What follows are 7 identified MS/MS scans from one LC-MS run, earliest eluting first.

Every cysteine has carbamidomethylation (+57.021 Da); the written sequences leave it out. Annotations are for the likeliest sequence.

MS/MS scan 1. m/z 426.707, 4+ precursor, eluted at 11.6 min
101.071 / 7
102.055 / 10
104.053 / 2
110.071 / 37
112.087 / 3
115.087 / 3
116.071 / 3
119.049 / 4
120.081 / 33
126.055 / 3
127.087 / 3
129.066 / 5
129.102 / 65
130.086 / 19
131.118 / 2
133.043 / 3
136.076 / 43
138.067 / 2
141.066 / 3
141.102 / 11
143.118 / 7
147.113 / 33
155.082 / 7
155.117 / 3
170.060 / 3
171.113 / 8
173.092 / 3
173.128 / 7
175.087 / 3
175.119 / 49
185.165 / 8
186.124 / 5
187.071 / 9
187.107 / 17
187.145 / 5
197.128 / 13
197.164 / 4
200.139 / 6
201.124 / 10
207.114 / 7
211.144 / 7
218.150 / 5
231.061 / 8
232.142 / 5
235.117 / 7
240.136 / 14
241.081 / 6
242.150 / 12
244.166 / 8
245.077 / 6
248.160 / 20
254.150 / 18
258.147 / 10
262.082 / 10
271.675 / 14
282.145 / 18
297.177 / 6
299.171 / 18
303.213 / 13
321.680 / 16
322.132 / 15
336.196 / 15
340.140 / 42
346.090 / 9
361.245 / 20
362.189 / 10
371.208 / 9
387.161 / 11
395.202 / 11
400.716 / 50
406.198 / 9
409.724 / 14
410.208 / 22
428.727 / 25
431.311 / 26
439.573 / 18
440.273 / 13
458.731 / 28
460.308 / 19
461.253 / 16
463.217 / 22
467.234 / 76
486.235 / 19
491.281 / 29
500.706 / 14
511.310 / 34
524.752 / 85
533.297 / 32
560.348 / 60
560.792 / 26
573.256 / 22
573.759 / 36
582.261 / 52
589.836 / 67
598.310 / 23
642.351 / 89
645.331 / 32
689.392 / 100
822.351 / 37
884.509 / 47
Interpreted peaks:
175.119: y1
303.213: y2
431.311: y3
560.348: y4
689.392: y5
409.724: y6^2
467.234: y7^2
524.752: y8^2
582.261: y9^2
187.071: b2
271.675: y4-H2O^2
336.196: y5-H2O^2
400.716: y6-H2O^2
573.256: y9-H2O^2
282.145: b3-H2O
410.208: b4-H2O
102.055: a1
299.171: int. GLQ
346.090: int. DDD
101.071: imm Q
112.087: imm R-NH3
Best hit: EGLQLDDDEEEKKR, 0.99

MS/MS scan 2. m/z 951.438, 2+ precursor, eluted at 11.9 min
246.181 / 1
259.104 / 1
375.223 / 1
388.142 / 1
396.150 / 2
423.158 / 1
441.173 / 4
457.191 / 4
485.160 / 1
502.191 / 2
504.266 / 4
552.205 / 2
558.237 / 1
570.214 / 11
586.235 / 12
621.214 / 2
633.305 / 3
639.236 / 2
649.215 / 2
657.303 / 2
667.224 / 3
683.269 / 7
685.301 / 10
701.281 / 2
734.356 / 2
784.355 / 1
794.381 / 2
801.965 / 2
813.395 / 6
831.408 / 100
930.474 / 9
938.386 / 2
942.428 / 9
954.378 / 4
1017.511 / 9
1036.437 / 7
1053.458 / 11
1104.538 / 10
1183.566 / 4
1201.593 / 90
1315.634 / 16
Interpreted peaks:
246.181: y2
375.223: y3
504.266: y4
633.305: y5
734.356: y6
831.408: y7
930.474: y8
1017.511: y9
1104.538: y10
1201.593: y11
1315.634: y12
701.281: b7
813.395: y7-H2O
441.173: b5-NH3
570.214: b6-NH3
683.269: b7-H2O
1053.458: b11-H2O
942.428: parent-H2O^2
259.104: int. SGN
457.191: int. PTEE
586.235: int. PTEEE
685.301: int. PTEEEV
Best hit: QASGNENPSSVPTEEEVK, 0.99

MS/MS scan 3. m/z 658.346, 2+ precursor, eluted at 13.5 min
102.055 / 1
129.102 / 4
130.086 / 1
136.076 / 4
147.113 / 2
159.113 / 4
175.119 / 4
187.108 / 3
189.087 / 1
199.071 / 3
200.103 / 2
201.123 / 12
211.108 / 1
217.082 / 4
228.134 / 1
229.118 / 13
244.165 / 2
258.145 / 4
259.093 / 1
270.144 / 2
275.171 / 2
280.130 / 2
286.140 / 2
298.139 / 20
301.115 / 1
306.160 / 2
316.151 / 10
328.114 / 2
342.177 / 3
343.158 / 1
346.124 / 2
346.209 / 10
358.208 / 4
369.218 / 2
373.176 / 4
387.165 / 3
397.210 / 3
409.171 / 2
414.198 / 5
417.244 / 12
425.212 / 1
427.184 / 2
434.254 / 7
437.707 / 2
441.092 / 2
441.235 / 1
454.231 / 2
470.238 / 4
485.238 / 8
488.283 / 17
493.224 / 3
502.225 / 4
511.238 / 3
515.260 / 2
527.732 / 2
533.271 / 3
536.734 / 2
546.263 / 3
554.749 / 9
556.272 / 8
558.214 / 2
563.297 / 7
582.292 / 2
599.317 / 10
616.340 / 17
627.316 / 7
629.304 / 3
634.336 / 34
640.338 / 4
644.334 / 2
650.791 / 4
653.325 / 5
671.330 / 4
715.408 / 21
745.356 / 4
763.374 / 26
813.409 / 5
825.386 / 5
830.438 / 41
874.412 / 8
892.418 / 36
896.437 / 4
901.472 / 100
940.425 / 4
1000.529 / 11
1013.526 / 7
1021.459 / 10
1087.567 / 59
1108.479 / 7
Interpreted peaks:
147.113: y1
275.171: y2
346.209: y3
417.244: y4
488.283: y5
616.340: y6
715.408: y7
358.208: y7^2
830.438: y8
901.472: y9
1087.567: y11
229.118: b2
316.151: b3
129.102: y1-H2O
130.086: y1-NH3
258.145: y2-NH3
599.317: y6-NH3
813.409: y8-NH3
211.108: b2-H2O
298.139: b3-H2O
397.210: b4-H2O
201.123: a2
159.113: int. SV-CO
187.108: int. SV
189.087: int. ES-CO
199.071: int. ES-H2O
200.103: int. QA
217.082: int. ES
228.134: int. VQ
286.140: int. VAD
342.177: int. QAAA
343.158: int. DVQ
414.198: int. ADVQ
102.055: imm E
Best hit: VESVADVQAAAQK, 0.99

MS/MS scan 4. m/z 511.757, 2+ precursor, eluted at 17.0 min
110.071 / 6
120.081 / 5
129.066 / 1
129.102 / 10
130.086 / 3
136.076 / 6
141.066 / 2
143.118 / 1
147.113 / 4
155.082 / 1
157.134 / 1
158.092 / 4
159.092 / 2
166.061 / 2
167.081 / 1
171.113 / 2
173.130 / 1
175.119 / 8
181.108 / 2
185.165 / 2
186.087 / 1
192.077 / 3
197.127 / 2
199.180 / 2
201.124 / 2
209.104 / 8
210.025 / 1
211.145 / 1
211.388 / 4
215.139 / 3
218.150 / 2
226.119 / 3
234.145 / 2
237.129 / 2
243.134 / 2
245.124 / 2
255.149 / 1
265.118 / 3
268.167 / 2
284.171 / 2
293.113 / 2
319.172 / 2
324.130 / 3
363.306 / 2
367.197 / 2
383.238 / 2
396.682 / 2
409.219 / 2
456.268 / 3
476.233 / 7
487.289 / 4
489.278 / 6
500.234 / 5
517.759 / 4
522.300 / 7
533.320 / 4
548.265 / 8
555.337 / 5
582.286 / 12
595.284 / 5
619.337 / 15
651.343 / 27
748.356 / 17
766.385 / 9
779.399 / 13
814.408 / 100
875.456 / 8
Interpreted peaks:
175.119: y1
409.219: y3
522.300: y4
651.343: y5
814.408: y6
476.233: y7^2
209.104: b2
158.092: y1-NH3
245.124: y2-NH3
181.108: a2
215.139: int. EL-CO
243.134: int. EL
265.118: int. YE-CO
293.113: int. YE
110.071: imm H
120.081: imm F
136.076: imm Y
Best hit: AHYELFSR, 0.99

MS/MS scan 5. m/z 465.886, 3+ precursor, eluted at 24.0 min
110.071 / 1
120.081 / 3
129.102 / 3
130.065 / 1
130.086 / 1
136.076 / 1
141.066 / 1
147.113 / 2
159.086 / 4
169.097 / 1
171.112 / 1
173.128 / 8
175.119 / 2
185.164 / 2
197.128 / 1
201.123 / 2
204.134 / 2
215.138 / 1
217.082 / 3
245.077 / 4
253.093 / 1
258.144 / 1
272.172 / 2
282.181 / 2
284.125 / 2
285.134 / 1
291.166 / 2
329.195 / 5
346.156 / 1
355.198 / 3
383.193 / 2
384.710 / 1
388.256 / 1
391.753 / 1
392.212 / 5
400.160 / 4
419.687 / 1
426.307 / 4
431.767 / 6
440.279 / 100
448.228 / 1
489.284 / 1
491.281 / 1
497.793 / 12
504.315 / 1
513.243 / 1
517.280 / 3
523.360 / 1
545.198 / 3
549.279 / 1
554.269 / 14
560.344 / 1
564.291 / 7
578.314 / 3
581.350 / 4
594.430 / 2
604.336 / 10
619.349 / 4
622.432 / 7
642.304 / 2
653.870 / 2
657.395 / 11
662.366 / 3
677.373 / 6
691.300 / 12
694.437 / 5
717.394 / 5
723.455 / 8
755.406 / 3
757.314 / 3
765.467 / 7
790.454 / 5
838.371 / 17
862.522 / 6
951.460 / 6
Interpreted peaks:
147.113: y1
691.300: y5
346.156: y5^2
838.371: y6
419.687: y6^2
951.460: y7
201.123: b2
129.102: y1-H2O
130.086: y1-NH3
258.144: y2-H2O
173.128: a2
110.071: imm H
120.081: imm F
136.076: imm Y
Best hit: TVDEIFHDYEK, 0.99
Apparently also in the isolation window: KLGANHFVTWESVTSGK (4+), giving y2 204.134, y3 291.166, y4 392.212, y5 491.281, y6 578.314

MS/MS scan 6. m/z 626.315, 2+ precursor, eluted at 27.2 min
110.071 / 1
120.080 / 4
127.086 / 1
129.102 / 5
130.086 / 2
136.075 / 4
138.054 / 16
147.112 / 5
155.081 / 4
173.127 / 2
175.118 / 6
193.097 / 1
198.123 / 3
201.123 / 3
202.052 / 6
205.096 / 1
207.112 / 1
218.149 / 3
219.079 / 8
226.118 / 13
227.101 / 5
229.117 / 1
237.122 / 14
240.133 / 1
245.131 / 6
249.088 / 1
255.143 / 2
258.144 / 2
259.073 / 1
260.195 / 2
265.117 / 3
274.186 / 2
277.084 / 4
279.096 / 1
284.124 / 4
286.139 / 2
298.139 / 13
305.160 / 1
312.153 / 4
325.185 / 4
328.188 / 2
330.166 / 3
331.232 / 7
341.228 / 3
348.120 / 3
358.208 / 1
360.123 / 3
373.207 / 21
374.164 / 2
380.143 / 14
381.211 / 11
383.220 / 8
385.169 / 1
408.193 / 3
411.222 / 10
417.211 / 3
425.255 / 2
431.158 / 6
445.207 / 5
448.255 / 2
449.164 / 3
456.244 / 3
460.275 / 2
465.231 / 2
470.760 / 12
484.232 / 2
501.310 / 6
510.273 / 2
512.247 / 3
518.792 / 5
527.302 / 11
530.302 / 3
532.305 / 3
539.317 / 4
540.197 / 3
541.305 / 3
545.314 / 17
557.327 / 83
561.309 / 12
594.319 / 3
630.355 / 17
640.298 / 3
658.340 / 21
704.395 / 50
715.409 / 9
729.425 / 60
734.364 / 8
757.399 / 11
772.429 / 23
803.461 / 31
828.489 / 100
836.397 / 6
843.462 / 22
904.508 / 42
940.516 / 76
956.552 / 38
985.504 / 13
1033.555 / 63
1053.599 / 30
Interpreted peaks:
147.112: y1
260.195: y2
331.232: y3
460.275: y4
557.327: y5
704.395: y6
803.461: y7
904.508: y8
1033.555: y9
219.079: b2
348.120: b3
449.164: b4
129.102: y1-H2O
130.086: y1-NH3
539.317: y5-H2O
155.081: b2-CH4SO
284.124: b3-CH4SO
385.169: b4-CH4SO
431.158: b4-H2O
594.319: parent-CH4SO^2
298.139: int. PEA
312.153: int. ETV-H2O
330.166: int. ETV
411.222: int. PEAL
445.207: int. FPEA
120.080: imm F
Best hit: AM(ox)ETVFPEALK, 0.99

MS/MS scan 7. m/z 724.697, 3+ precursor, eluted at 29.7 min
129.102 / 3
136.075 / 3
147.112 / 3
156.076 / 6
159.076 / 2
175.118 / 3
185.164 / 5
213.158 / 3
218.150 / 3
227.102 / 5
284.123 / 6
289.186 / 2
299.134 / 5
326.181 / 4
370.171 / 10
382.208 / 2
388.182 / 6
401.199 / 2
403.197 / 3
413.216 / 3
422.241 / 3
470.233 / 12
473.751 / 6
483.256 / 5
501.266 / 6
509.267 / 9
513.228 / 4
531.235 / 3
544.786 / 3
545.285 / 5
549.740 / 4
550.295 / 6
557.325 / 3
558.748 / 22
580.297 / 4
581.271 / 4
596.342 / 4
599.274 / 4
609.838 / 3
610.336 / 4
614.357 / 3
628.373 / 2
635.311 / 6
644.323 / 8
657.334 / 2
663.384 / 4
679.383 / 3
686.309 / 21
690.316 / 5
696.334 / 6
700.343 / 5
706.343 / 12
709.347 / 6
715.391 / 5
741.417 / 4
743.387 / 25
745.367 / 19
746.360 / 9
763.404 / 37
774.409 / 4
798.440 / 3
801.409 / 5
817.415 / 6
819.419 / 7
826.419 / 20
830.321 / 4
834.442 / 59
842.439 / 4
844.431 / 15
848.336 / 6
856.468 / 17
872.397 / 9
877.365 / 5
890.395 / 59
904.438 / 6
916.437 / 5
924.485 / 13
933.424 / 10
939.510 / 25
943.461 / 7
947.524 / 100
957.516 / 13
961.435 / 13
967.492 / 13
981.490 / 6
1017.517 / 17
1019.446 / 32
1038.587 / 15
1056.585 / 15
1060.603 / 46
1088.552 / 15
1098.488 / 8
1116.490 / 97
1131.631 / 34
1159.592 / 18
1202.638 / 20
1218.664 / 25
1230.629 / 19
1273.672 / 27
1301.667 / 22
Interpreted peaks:
156.076: y1
326.181: y3
413.216: y4
470.233: y5
599.274: y6
686.309: y7
890.395: y9
1019.446: y10
1116.490: y11
558.748: y11^2
213.158: b2
557.325: b5
743.387: b7
856.468: b8
957.516: b9
1056.585: b10
581.271: y6-H2O
1098.488: y11-H2O
549.740: y11-H2O^2
706.343: y14-H2O^2
596.342: b6-H2O
939.510: b9-H2O
1038.587: b10-H2O
943.461: b19-H2O^2
185.164: a2
715.391: a7
284.123: int. PEG
401.199: int. GEIT
Best hit: LVTDKGEITVPEGFSEGSGIH, 0.99

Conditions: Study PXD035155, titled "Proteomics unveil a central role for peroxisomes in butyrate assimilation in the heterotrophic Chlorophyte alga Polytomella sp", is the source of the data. In terms of species, the sample is from Polytomella sp. SAG 198.80. Sample conditions: strain: SAG 198.80; material: cells; medium: HBP medium with butyrate (1 gC/L); time: exponential growth phase. Cleaved with trypsin. Acquisition was done on Q Exactive HF.